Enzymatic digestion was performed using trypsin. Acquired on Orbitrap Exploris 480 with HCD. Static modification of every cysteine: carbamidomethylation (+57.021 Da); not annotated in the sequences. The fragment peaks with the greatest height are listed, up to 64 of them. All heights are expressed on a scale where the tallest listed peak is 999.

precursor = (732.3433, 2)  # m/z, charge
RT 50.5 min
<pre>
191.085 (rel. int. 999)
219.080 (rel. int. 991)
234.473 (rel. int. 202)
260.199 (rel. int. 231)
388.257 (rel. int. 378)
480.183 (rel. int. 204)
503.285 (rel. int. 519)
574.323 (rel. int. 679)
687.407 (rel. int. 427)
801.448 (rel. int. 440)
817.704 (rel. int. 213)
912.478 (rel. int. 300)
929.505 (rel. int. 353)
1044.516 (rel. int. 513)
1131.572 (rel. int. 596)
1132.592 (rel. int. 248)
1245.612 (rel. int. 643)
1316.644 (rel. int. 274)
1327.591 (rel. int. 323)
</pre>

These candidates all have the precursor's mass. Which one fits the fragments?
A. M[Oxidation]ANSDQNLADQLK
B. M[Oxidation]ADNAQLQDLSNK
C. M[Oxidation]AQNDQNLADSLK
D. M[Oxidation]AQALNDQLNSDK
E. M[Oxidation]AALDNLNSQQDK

Candidate A: M[Oxidation]ANSDQNLADQLK.

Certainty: secure, 99%
Annotated peaks:
a2: 191.085
b2: 219.080
y2: 260.199
y3: 388.257
y4: 503.285
y5: 574.323
y6: 687.407
y7: 801.448
y8-17: 912.478
y8: 929.505
y9: 1044.516
y10: 1131.572
y11: 1245.612
y12: 1316.644